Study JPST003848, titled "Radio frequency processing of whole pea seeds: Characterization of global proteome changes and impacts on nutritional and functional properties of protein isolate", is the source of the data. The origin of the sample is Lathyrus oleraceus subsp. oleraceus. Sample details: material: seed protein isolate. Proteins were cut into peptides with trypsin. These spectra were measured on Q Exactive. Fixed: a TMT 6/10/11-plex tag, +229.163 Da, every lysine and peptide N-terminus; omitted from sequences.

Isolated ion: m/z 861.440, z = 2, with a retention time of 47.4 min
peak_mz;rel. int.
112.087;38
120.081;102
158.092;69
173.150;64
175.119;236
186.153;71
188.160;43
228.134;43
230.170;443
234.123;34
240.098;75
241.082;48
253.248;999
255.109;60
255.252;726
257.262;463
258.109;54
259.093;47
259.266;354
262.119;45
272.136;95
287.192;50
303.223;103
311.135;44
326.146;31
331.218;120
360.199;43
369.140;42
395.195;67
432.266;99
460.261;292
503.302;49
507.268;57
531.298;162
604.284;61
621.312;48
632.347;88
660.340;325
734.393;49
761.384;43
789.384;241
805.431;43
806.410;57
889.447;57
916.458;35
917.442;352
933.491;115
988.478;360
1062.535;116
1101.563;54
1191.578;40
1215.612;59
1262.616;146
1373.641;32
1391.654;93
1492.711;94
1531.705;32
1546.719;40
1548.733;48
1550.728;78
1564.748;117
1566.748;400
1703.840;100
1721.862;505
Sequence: TEAEEQALNFANR, firm, 99%
PTMs: only the fixed ones
Calculated mass: 1720.8583 Da
Matched intensity: 52%
Bonds covered: 11 of 12
Protein match: NAD-dependent epimerase/dehydratase domain-containing protein (KIW84_076980, A0A9D4VZ76)
Residues: 169-181
Observed mass: 1720.865 Da
Peak labels: 112.087 = immonium R-17 | 120.081 = immonium F | 158.092 = y1-17 | 175.119 = y1 | 230.170 = whole tag | 272.136 = y2-17 | 303.223 = a1 | 331.218 = b1 | 360.199 = y3 | 432.266 = a2 | 460.261 = b2 | 503.302 = a3 | 507.268 = y4 | 531.298 = b3 | 604.284 = y5-17 | 621.312 = y5 | 632.347 = a4 | 660.340 = b4 | 734.393 = y6 | 761.384 = a5 | 789.384 = b5 | 805.431 = y7 | 889.447 = a6 | 916.458 = y8-17 | 917.442 = b6 | 933.491 = y8 | 988.478 = b7 | 1062.535 = y9 | 1101.563 = b8 | 1191.578 = y10 | 1215.612 = b9 | 1262.616 = y11 | 1373.641 = y12-18 | 1391.654 = y12 | 1721.862 = prec